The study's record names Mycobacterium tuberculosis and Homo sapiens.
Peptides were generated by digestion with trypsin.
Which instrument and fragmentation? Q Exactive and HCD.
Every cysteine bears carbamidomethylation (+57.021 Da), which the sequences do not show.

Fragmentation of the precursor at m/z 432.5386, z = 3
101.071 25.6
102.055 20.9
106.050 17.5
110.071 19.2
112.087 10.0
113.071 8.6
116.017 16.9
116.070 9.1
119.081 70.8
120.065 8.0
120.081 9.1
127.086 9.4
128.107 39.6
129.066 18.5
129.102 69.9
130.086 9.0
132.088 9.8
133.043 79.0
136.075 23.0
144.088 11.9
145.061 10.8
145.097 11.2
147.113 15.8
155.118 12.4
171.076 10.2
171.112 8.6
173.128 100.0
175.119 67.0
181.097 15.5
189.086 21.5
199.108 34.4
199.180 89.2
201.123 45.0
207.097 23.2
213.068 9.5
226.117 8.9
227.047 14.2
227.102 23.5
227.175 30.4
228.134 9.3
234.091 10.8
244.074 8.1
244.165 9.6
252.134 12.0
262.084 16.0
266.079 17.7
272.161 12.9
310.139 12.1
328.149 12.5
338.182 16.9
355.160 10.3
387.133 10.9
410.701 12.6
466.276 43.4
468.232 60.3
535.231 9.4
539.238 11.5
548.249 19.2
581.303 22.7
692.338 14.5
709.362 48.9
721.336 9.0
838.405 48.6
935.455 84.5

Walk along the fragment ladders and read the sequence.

For precursor m/z 432.5386 and charge 3+: neutral mass 1294.594 Da.

y series, C-terminal residue first, counted from water plus a proton (19.018):
y1 175.119: +156.101 = R
y2 338.182: +163.063 = Y
y3 466.276: +128.094 = K
y4 581.303: +115.027 = D
y5 709.362: +128.059 = Q
y6 838.405: +129.043 = E
y7 935.455: +97.050 = P
From the last y ion to the whole peptide (MH+): 360.15 = a stretch that the mass alone does not identify

That gives [gap 360.15]PEQDKYR; these steps do not settle the rest.

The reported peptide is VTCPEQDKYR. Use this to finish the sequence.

360.15 = VTC[Carbamidomethyl] (calculated 360.147)
Its calculated mass is 1294.598 Da, and the precursor gives 1294.594.

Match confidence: 99%
Marked peaks: 101.071: Q immonium | 102.055: E immonium | 112.087: R-NH3 immonium | 133.043: C(cam) immonium | 136.075: Y immonium | 173.128: a2 | 175.119: y1 | 201.123: b2 | 338.182: y2 | 355.160: int(PEQ) | 387.133: int(CPE) | 410.701: y6-H2O++ | 466.276: y3 | 468.232: y7++ | 539.238: y8-H2O++ | 548.249: y8++ | 581.303: y4 | 692.338: y5-NH3 | 709.362: y5 | 838.405: y6 | 935.455: y7